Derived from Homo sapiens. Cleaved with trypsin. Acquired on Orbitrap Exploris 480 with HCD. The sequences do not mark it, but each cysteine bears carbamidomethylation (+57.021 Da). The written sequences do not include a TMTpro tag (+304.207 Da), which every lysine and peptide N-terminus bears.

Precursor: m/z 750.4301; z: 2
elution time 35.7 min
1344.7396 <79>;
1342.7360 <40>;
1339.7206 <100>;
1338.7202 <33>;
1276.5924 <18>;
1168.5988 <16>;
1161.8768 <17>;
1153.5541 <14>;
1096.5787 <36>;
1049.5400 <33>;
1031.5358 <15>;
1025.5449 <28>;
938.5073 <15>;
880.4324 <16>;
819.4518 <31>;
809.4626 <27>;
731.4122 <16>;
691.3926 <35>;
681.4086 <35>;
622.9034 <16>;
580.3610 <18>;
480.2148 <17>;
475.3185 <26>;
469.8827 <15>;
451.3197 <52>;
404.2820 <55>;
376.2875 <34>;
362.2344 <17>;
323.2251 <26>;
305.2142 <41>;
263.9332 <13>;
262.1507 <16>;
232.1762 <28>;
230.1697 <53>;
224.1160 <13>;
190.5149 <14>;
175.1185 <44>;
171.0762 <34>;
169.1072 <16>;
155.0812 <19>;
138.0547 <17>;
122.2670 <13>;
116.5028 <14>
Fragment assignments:
m/z 451.3197: y1
m/z 580.3610: y2
m/z 681.4086: y3
m/z 809.4626: y4
m/z 938.5073: y5
m/z 1025.5449: y6
m/z 1096.5787: y7
m/z 404.2820: b1
m/z 475.3185: b2
m/z 691.3926: b4
m/z 819.4518: b5
m/z 1049.5400: b7
m/z 1031.5358: b7-18
m/z 376.2875: a1
m/z 305.2142: intact tag
Top hit: VASEQTEK 99%
Precursor error: -2.1 ppm
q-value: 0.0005
From protein: Pleckstrin homology domain-containing family O member 2 (PLEKHO2, Q8TD55)
Location: 418-425
Organism: Homo sapiens
Stretches of unproven order: none